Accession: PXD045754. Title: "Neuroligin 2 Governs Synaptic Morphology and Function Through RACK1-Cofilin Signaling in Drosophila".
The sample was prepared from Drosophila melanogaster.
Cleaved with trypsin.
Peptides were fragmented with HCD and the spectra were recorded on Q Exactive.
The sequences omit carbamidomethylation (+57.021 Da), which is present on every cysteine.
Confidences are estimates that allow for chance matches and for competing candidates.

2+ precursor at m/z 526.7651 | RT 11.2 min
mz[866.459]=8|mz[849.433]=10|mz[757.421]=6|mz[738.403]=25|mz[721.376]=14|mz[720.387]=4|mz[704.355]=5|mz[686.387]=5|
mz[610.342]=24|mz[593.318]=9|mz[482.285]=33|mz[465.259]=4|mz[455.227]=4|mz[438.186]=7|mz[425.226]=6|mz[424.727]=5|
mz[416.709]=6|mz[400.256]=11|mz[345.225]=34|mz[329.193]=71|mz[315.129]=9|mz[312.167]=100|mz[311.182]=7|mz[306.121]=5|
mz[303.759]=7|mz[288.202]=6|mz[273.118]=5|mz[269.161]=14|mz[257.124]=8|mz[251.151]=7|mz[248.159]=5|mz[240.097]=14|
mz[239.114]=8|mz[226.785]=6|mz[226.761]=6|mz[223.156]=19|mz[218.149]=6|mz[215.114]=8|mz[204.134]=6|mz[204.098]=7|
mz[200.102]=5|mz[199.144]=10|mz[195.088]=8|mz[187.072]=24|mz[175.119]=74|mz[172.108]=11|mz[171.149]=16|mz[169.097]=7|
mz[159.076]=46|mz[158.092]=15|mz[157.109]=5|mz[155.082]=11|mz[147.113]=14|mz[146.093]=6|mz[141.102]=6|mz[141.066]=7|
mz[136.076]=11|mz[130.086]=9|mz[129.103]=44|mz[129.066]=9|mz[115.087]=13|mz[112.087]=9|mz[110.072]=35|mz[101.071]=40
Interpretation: DAQQQHGLR, 0.99
Modified residues: none; Chemical formula: C42H69N17O15; Calculated monoisotopic mass: 1051.5159 Da; Error: -0.2 ppm; Bond coverage: 7 of 8; Taxon: Drosophila melanogaster; Measured neutral mass: 1051.516 Da; Residues the ladder does not order: D1-A2
Ion assignments: 175.119 = y1 | 159.076 = a2 | 101.071 = imm Q | 110.072 = imm H | 345.225 = y3 | 482.285 = y4 | 738.403 = y6 | 610.342 = y5 | 187.072 = b2 | 158.092 = y1-NH3 | 721.376 = y6-NH3 | 849.433 = y7-NH3 | 315.129 = b3 | 112.087 = imm R-NH3 | 593.318 = y5-NH3 | 866.459 = y7 | 288.202 = y2 | 425.226 = y7-NH3^2 | 157.109 = y1-H2O | 465.259 = y4-NH3